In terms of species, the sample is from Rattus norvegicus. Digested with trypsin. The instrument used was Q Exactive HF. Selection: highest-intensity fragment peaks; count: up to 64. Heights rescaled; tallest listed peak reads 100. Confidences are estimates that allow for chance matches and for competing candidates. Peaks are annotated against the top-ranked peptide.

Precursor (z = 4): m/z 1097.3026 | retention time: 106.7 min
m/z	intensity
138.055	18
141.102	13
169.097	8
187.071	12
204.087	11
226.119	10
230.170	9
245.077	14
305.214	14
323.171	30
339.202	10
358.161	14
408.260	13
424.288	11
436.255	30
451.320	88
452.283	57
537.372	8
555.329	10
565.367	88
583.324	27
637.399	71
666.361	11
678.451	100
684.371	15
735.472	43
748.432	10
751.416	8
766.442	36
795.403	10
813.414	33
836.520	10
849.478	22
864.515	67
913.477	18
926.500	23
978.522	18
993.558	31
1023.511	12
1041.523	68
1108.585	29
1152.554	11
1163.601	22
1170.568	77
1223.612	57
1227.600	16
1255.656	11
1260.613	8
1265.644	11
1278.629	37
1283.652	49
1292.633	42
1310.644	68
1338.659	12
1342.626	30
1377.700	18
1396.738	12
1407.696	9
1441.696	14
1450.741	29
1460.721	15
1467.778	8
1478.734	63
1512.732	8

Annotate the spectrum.
141.102,internal PA-CO
169.097,internal PA
187.071,internal GE
226.119,internal PQ
245.077,internal ED
305.214,intact tag
323.171,internal PPQ
339.202,internal PQL
358.161,internal ELD
424.288,a1
436.255,internal PPQL
451.320,y1
452.283,b1
537.372,a2
565.367,b2
583.324,internal PPQLF
637.399,y2
678.451,b3
684.371,internal PPQLFT
735.472,b4
748.432,y3-H2O
766.442,y3
813.414,y11^2
836.520,a5
849.478,y4-CH4SO
864.515,b5
913.477,y4
978.522,y5-CH4SO
993.558,b6
1108.585,b7
1163.601,y7-CH4SO
1170.568,y6
1223.612,b8
1227.600,y7
1278.629,y8-CH4SO
1292.633,b9-H2O
1310.644,b9
1342.626,y8
1377.700,y9-CH4SO
1407.696,b10
1441.696,y9
1450.741,a11
1460.721,b11-H2O
1478.734,b11
1512.732,y10

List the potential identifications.
(+304.21)-FILGEEDDSPAPPQLFTELDELLAVDGQEM(+15.99)EWK(+304.21)
Match probability: 0.99

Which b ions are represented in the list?
b1, b2, b3, b4, b5, b6, b7, b8, b9, b10 and b11.

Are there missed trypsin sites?
None.